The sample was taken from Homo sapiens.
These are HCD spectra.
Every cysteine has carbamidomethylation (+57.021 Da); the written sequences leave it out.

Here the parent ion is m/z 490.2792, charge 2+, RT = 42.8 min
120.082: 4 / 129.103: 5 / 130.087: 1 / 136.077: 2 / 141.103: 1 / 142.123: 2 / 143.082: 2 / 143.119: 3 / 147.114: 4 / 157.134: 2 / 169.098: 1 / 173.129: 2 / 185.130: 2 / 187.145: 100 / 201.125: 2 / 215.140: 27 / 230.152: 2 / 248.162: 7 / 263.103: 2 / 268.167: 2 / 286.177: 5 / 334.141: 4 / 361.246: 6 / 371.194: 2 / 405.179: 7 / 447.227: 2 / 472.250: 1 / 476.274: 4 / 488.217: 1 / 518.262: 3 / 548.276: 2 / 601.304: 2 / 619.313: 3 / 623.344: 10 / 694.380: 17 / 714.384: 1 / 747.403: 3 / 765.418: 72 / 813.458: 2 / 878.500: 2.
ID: TLAAFDLTK [0.99]
Modified residues: none | Calculated monoisotopic mass: 978.5386 Da | Error: +5.4 ppm | Bond coverage: 8 of 8 | Protein match: BRO1 domain-containing protein BROX (BROX, Q5VW32) | Location: 369-377 | Precursor neutral mass: 978.544 Da
Labelled peaks:
147.114	y1
248.162	y2
361.246	y3
476.274	y4
623.344	y5
694.380	y6
765.418	y7
878.500	y8
215.140	b2
286.177	b3
619.313	b6
129.103	y1-H2O
130.087	y1-NH3
230.152	y2-H2O
747.403	y7-H2O
268.167	b3-H2O
601.304	b6-H2O
714.384	b7-H2O
187.145	a2
143.082	internal-AA
157.134	internal-LA-CO
185.130	internal-LA
263.103	internal-FD
334.141	internal-AFD
405.179	internal-AAFD
447.227	internal-AFDL
120.082	F immonium